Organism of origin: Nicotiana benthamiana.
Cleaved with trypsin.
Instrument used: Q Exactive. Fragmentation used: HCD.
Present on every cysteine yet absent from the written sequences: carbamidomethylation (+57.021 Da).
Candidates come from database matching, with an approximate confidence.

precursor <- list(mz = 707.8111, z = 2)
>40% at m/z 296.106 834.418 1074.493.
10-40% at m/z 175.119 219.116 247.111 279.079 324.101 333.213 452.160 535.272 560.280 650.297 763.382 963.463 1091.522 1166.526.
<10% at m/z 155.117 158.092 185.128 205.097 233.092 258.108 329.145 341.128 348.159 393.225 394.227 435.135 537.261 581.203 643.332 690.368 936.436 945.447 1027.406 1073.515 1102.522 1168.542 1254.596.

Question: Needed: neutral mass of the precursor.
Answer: 1413.608 Da, from (m/z − 1.00728) × 2.

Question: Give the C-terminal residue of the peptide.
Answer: Lysine [K].

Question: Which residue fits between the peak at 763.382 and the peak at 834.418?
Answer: Observed difference: 71.036. Matching residue: alanine (A). Residue mass: 71.037.

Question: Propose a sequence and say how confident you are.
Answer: CYQEAIDSDSVK
ID confidence: high

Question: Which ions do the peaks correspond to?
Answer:
  296.106 a2
  1074.493 y10-NH3
  834.418 y8
  963.463 y9
  1091.522 y10
  650.297 y6
  324.101 b2
  452.160 b3
  763.382 y7
  535.272 y5
  333.213 y3
  945.447 y9-H2O
  258.108 int(QE)
  537.261 y10-H2O++
  1073.515 y10-H2O
  435.135 b3-NH3
  329.145 int(QEA)
  185.128 int(AI)
  581.203 b4
  1254.596 y11

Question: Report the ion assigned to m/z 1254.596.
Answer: It is y11 at m/z 1254.596: the last 11 residues (YQEAIDSDSVK), charge 1+.

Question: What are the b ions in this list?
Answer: b2, b3 and b4.

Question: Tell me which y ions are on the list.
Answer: y3, y5, y6, y7, y8, y9, y10 and y11.

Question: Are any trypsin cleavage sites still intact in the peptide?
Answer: Missed sites: 0.